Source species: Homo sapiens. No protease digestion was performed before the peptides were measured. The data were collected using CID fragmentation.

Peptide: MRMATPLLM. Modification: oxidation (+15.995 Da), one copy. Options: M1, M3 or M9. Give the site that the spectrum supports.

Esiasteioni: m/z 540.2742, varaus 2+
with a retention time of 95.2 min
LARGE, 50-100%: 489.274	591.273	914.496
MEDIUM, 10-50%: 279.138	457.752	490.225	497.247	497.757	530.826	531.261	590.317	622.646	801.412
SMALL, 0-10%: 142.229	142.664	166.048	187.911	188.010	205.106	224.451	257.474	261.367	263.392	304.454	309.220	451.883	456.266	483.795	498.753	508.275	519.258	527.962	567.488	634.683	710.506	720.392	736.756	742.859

M9 accounts for y4 at 489.274, b5 at 591.273 and b8 at 914.496, which M3 cannot do. With the modification on M9 there is a fit to y4 at 489.274, b5 at 591.273 and b7 at 801.412; with it on M1 there is not. Site = M9; peptide = MRMATPLLM[Oxidation].

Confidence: 0.99
Peaks accounted for:
* 279.138 = y2
* 457.752 = b8^2+
* 489.274 = y4
* 490.225 = b4
* 508.275 = prec-CH4SO^2+
* 590.317 = y5
* 591.273 = b5
* 801.412 = b7
* 914.496 = b8